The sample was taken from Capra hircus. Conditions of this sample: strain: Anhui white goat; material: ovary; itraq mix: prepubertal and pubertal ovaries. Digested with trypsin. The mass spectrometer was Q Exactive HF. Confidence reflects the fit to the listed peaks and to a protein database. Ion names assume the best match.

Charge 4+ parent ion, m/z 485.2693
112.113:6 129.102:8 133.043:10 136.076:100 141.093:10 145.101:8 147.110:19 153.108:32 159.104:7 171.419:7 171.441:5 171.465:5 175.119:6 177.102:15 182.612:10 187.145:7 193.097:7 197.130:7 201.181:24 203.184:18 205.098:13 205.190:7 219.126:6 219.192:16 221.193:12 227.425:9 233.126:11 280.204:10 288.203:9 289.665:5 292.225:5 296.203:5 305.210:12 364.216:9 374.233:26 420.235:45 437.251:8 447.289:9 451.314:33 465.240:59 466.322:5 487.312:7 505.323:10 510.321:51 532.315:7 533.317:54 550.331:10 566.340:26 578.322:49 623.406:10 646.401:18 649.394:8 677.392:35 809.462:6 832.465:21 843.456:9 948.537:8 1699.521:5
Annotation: y1 = 451.314 | y2 = 566.340 | b1 = 465.240 | b2 = 578.322 | b3 = 677.392 | b6 = 948.537 | a1 = 437.251 | a2 = 550.331 | a3 = 649.394 | Imm-C(cam) = 133.043 | Imm-Y = 136.076 | cleaved tag = 305.210
Putative IDs: {"(itraq8)-C(cam)LVLTGFGGYDK(itraq8)": 0.99}
Mods: an iTRAQ 8-plex tag on the N-terminus, carbamidomethylation on C1 and an iTRAQ 8-plex tag on K12
Molecular formula: C74[13C]14H140N20[15N]2O24S
Error: -3.1 ppm
Cleavages seen: 6 of 11
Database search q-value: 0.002
Protein match: Synaptic vesicle membrane protein VAT-1 homolog (VAT1, A0A452EGM8)
Position in protein: 59-70
Measured neutral mass: 1937.048 Da
Stretches of unproven order: L4-G6, F7-Y10